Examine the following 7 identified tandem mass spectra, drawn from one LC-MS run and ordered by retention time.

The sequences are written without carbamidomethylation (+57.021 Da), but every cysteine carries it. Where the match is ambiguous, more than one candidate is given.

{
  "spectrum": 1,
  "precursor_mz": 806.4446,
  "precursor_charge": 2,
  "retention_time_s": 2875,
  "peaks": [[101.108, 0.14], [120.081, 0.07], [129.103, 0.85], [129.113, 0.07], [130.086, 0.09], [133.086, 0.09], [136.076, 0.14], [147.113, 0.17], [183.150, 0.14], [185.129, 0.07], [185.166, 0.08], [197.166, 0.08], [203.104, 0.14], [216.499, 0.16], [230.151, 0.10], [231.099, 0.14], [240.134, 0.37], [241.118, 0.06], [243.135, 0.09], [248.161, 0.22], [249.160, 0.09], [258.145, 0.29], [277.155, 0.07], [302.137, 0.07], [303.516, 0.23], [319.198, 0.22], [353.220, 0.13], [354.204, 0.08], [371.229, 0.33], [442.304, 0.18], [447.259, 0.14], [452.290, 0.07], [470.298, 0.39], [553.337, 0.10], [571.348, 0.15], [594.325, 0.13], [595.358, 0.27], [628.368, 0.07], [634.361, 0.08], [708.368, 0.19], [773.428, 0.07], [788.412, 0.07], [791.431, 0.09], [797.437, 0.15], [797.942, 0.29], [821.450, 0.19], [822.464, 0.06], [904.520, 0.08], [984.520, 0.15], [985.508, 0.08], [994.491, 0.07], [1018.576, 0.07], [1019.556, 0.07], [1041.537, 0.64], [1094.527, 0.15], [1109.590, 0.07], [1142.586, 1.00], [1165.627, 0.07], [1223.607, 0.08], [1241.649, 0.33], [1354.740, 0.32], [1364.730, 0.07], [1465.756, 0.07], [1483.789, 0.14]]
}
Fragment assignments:
- 147.113: y1+ +K
- 248.161: y2+ +T
- 319.198: y3+ +A
- 447.259: y4+ +Q
- 594.325: y5+ +F
- 708.368: y6+ +N
- 821.450: y7+ +L
- 984.520: y8+ +Y
- 1041.537: y9+ +G
- 1142.586: y10+ +T
- 1241.649: y11+ +V
- 1354.740: y12+ +L
- 1483.789: y13+ +E
- 258.145: b2+ +KE
- 371.229: b3+ +L
- 470.298: b4+ +V
- 571.348: b5+ +T
- 628.368: b6+ +G
- 791.431: b7+ +Y
- 904.520: b8+ +L
- 1165.627: b10+ +NF
- 1364.730: b12+ +QA
- 129.103: y1-H2O+
- 130.086: y1-NH3+
- 240.134: b2-H2O+
- 241.118: b2-NH3+
- 353.220: b3-H2O+
- 354.204: b3-NH3+
- 452.290: b4-H2O+
- 553.337: b5-H2O+
- 773.428: b7-H2O+
- 101.108: a1+
- 230.151: a2+
- 442.304: a4+
- 797.437: precursor-H2O++
- 243.135: EL internal
- 249.160: YL-CO internal
- 277.155: YL internal
- 120.081: imm(F)
- 136.076: imm(Y)
- 797.942: precursor-H2O++ isotope
Potential peptides:
1) KELVTGYLNFQATK - 99%
Modifications: none; Mass error: +4.9 ppm; Bond coverage: 13 of 13

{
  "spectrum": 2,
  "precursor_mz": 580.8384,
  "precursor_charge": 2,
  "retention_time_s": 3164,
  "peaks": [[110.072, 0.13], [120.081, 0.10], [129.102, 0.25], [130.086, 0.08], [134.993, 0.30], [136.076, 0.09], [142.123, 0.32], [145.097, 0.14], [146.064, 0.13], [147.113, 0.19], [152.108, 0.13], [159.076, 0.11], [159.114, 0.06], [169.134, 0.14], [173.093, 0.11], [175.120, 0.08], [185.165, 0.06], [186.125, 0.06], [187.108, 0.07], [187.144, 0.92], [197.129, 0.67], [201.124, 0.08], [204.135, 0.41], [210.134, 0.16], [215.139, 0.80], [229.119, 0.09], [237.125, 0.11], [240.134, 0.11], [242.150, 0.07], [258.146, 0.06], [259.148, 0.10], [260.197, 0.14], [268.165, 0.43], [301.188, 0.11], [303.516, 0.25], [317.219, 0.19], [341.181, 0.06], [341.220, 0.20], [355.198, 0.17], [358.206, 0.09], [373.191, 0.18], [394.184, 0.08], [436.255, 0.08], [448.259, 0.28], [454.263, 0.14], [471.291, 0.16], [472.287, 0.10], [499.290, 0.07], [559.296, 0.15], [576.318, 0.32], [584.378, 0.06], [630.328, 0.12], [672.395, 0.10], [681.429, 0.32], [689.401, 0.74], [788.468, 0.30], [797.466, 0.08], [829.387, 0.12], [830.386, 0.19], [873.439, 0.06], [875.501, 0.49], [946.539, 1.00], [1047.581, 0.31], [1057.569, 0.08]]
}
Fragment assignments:
- 147.113: y1+ +K
- 204.135: y2+ +G
- 317.219: y3+ +I
- 448.259: y4+ +M
- 576.318: y5+ +Q
- 689.401: y6+ +I
- 788.468: y7+ +V
- 875.501: y8+ +S
- 946.539: y9+ +A
- 1047.581: y10+ +T
- 215.139: b2+ +LT
- 129.102: y1-H2O+
- 130.086: y1-NH3+
- 186.125: y2-H2O+
- 187.108: y2-NH3+
- 559.296: y5-NH3+
- 197.129: b2-H2O+
- 268.165: b3-H2O+
- 355.198: b4-H2O+
- 454.263: b5-H2O+
- 187.144: a2+
- 145.097: TA-CO internal
- 159.076: AS internal
- 173.093: TA internal
- 240.134: ASV-H2O internal
- 242.150: IQ internal
- 258.146: ASV internal
- 341.220: VIQ internal
- 373.191: IQM internal
Potential peptides:
1) LTASVIQMIGK - 99%
Modifications: none; Mass error: -1.1 ppm; Bond coverage: 10 of 10

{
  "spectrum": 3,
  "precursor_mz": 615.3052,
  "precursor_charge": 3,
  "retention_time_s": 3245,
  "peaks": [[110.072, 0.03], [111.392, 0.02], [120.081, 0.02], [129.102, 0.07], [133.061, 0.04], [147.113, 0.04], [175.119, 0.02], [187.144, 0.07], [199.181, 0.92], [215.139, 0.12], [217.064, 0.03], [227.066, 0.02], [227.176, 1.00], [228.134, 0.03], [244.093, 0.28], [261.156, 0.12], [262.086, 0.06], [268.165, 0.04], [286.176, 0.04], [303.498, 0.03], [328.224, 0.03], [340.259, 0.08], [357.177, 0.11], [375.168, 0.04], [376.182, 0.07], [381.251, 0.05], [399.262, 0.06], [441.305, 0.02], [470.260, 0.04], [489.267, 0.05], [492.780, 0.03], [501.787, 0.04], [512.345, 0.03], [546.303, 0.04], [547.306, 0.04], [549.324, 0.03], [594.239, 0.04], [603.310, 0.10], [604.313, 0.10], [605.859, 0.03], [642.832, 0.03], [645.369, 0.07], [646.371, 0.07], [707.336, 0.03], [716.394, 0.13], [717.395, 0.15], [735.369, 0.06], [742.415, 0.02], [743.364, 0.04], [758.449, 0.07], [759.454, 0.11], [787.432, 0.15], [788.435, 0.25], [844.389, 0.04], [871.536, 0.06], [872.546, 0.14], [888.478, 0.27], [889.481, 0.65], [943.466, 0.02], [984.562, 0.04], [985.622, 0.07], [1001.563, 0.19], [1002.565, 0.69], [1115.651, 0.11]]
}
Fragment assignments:
- 175.119: y1+ +R
- 594.239: y5+
- 707.336: y6+ +L
- 844.389: y7+ +H
- 943.466: y8+ +V
- 642.832: y11++ +VLE
- 735.369: y13++ +GQ
- 262.086: b2+ +M[Oxidation]N
- 375.168: b3+ +I
- 110.072: imm(H)
Potential peptides:
1) M[Oxidation]NIGQVLEVHLGMACR - 90%
Modifications: oxidation on M1; Mass error: +1.9 ppm; Bond coverage: 8 of 15

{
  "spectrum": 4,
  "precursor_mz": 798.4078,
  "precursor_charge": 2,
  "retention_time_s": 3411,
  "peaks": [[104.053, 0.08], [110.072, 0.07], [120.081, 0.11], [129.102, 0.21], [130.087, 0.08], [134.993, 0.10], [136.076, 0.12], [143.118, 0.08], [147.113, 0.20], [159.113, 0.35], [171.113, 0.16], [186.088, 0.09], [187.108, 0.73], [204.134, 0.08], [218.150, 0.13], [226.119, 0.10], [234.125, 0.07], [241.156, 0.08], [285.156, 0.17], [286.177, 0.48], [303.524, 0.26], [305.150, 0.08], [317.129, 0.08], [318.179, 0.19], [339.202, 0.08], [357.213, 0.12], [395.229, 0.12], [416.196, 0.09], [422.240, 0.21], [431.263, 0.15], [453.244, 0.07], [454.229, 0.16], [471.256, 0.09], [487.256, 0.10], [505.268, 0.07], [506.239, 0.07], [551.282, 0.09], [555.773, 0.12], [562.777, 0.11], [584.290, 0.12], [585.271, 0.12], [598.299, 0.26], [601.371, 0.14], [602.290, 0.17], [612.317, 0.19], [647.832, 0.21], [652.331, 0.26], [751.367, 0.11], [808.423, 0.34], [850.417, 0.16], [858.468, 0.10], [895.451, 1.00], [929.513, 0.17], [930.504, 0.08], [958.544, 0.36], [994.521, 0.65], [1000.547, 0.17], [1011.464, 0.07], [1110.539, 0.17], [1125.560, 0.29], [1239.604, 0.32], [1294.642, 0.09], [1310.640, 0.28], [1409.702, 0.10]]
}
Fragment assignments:
- 147.113: y1+ +K
- 218.150: y2+ +A
- 422.240: y4+ +GF
- 551.282: y5+ +E
- 652.331: y6+ +T
- 808.423: y8+ +GV
- 895.451: y9+ +S
- 994.521: y10+ +V
- 1125.560: y11+ +M
- 1239.604: y12+ +N
- 1310.640: y13+ +A
- 1409.702: y14+ +V
- 187.108: b2+ +SV
- 286.177: b3+ +V
- 357.213: b4+ +A
- 471.256: b5+ +N
- 129.102: y1-H2O+
- 130.087: y1-NH3+
- 339.202: b4-H2O+
- 453.244: b5-H2O+
- 454.229: b5-NH3+
- 584.290: b6-H2O+
- 585.271: b6-NH3+
- 159.113: a2+
- 143.118: VA-CO internal
- 171.113: VA internal
- 186.088: AN internal
- 285.156: VAN internal
- 317.129: ANM internal
- 416.196: VANM internal
- 104.053: imm(M)
- 120.081: imm(F)
Potential peptides:
1) SVVANMVSGVTEGFAK - 99%
Modifications: none; Mass error: -0.9 ppm; Bond coverage: 12 of 15

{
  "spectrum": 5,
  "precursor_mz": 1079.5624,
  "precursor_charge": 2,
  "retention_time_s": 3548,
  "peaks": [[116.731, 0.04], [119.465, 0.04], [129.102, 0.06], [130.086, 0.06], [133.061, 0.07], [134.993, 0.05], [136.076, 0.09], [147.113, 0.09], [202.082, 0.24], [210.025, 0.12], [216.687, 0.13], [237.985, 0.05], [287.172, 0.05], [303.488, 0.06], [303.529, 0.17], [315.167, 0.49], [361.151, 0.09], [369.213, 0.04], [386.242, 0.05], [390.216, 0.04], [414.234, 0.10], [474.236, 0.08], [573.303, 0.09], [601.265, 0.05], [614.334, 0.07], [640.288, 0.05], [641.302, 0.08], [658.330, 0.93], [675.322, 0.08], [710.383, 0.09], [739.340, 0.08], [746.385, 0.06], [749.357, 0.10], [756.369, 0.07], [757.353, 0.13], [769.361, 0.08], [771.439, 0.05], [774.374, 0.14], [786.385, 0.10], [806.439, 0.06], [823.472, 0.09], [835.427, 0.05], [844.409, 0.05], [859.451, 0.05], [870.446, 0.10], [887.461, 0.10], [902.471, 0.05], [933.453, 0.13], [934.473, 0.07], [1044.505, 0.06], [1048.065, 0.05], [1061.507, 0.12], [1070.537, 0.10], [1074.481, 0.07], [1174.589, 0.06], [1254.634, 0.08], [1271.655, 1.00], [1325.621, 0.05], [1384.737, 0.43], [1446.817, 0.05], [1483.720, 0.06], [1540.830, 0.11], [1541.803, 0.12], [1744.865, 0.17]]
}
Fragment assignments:
- 147.113: y1+ +K
- 390.216: y3+ +GW
- 658.330: y6+ +PGN
- 786.385: y7+ +Q
- 933.453: y8+ +F
- 1061.507: y9+ +Q
- 1174.589: y10+ +L
- 1271.655: y11+ +P
- 1384.737: y12+ +L
- 1540.830: y14+ +GV
- 1744.865: y16+ +GM[Oxidation]
- 202.082: b2+ +SN
- 315.167: b3+ +L
- 414.234: b4+ +V
- 675.322: b7+ +GM[Oxidation]G
- 774.374: b8+ +V
- 887.461: b9+ +L
- 129.102: y1-H2O+
- 130.086: y1-NH3+
- 641.302: y6-NH3+
- 769.361: y7-NH3+
- 1044.505: y9-NH3+
- 1254.634: y11-NH3+
- 601.265: b6-NH3+
- 710.383: b8-CH4SO+
- 756.369: b8-H2O+
- 757.353: b8-NH3+
- 823.472: b9-CH4SO+
- 870.446: b9-NH3+
- 287.172: a3+
- 386.242: a4+
- 746.385: a8+
- 1070.537: precursor-H2O++
- 361.151: VGM[Oxidation]G internal
- 614.334: PLQFQ internal
Potential peptides:
1) SNLVGM[Oxidation]GVLPLQFQPGNGWK - 99%
Modifications: oxidation on M6; Mass error: +2.8 ppm; Bond coverage: 14 of 19

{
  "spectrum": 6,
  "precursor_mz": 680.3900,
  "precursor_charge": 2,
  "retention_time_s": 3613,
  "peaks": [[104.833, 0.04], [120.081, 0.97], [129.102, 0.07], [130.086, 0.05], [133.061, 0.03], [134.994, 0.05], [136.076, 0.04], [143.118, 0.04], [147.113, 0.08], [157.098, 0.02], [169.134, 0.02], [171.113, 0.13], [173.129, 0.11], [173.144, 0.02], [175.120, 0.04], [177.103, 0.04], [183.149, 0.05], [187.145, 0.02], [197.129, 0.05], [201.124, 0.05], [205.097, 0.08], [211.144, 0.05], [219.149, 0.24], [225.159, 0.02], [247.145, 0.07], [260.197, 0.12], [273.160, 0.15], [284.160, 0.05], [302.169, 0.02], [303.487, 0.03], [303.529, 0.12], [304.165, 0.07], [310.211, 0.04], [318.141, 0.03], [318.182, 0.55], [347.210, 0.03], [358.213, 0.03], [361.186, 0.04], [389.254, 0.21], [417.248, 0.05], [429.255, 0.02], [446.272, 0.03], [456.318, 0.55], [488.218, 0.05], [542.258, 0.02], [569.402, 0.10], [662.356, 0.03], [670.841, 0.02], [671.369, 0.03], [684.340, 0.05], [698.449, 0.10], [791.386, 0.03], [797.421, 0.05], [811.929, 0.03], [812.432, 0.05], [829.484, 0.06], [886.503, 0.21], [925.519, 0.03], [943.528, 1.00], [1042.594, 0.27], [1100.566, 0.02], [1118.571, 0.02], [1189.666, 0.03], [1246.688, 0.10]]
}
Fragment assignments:
- 147.113: y1+ +K
- 260.197: y2+ +I
- 456.318: y4+ +PV
- 569.402: y5+ +L
- 698.449: y6+ +E
- 829.484: y7+ +M
- 886.503: y8+ +G
- 943.528: y9+ +G
- 1042.594: y10+ +V
- 1189.666: y11+ +F
- 1246.688: y12+ +G
- 171.113: b2+ +IG
- 318.182: b3+ +F
- 417.248: b4+ +V
- 129.102: y1-H2O+
- 130.086: y1-NH3+
- 925.519: y9-H2O+
- 143.118: a2+
- 389.254: a4+
- 157.098: VG internal
- 169.134: PV-CO internal
- 177.103: GF-CO internal
- 183.149: LP-CO internal
- 197.129: PV internal
- 205.097: GF internal
- 211.144: LP internal
- 219.149: FV-CO internal
- 247.145: FV internal
- 304.165: GFV internal
- 310.211: LPV internal
- 361.186: GFVG internal
- 120.081: imm(F)
Potential peptides:
1) IGFVGGMELPVIK - 99%
Modifications: none; Mass error: +1.7 ppm; Bond coverage: 11 of 12

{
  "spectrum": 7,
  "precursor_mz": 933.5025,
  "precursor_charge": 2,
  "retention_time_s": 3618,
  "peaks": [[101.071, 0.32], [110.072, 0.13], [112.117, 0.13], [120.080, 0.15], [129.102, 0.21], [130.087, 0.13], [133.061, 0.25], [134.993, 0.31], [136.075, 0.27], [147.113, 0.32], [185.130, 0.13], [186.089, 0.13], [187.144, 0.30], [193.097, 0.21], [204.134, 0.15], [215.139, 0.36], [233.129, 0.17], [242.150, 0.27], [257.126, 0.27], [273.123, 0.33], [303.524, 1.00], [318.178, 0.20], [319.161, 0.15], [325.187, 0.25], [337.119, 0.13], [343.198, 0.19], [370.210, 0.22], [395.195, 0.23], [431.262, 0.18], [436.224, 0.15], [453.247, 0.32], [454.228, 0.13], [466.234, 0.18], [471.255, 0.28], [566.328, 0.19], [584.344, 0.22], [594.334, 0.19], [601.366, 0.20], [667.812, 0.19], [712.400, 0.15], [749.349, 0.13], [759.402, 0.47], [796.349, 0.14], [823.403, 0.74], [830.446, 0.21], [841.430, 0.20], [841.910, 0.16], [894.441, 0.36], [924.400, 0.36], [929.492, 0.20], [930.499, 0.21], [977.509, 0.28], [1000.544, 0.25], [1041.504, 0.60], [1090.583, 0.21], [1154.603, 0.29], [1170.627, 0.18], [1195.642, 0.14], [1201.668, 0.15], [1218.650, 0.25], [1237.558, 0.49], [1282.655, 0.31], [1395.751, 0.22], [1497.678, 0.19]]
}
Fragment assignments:
- 147.113: y1+ +K
- 395.195: y3+ +TM[Oxidation]
- 466.234: y4+ +A
- 823.403: y7+ +PM[Oxidation]I
- 894.441: y8+ +A
- 1041.504: y9+ +F
- 1154.603: y10+ +L
- 1282.655: y11+ +Q
- 1395.751: y12+ +L
- 215.139: b2+ +TL
- 343.198: b3+ +Q
- 471.255: b5+ +GA
- 584.344: b6+ +L
- 712.400: b7+ +Q
- 129.102: y1-H2O+
- 130.087: y1-NH3+
- 830.446: y8-CH4SO+
- 977.509: y9-CH4SO+
- 1218.650: y11-CH4SO+
- 325.187: b3-H2O+
- 453.247: b5-H2O+
- 454.228: b5-NH3+
- 566.328: b6-H2O+
- 187.144: a2+
- 242.150: GAL internal
- 257.126: QGA internal
- 370.210: LQGA internal
- 101.071: imm(Q)
- 120.080: imm(F)
Potential peptides:
1) TLQGALQLFAPM[Oxidation]IATM[Oxidation]K - 99%
Modifications: oxidation on M12 and oxidation on M16; Mass error: +6.1 ppm; Bond coverage: 11 of 16

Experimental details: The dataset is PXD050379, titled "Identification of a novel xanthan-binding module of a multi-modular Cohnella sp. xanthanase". The material is from Cohnella sp. Culture supernatants in LDS buffer, short NuPAGE run, in-gel trypsin digestion; nanoLC C18 110 min gradient on Q Exactive HF-X, positive DDA HCD; MaxQuant LFQ. Enzyme used for proteolysis: trypsin. Fragmented using HCD.